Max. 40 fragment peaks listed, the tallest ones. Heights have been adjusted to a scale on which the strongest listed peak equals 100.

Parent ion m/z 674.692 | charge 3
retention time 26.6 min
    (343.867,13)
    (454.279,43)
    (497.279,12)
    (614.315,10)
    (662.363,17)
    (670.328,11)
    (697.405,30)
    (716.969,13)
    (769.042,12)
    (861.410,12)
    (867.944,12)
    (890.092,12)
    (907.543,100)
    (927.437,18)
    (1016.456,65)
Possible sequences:
1) LKDQEADSEVPITVNHVK	0.90
Intensity explained: 73% | Bonds covered: 5 of 17 | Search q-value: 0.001 | Order not shown by the fragments: L1-E5, A6-E9, P11-I12, T13-V14, N15-K18
Identified fragments:
y8	907.54
b9	1016.46
y8 2+	454.28
y6	697.41
internal-PITVNH	662.36
y4	497.28
b5	614.32

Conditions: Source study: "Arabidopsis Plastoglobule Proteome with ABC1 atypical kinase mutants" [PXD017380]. Origin (species): Arabidopsis thaliana. The study asks how loss of ABC1 atypical kinases changes the protein composition of chloroplast plastoglobules and thylakoids in Arabidopsis. Wild type and null mutants abc1k1, abc1k3 and abc1k6 were grown on soil, and plastoglobule and thylakoid proteins were separated on two gels (biological replicates). Each lane was cut into gel slices and analysed by label-free LC-MS/MS. Recorded for this sample: strain: Col-0; time: 2.5 weeks growth; medium: soil, 16 hour photoperiod. Enzyme: trypsin. Spectrometer: Q Exactive.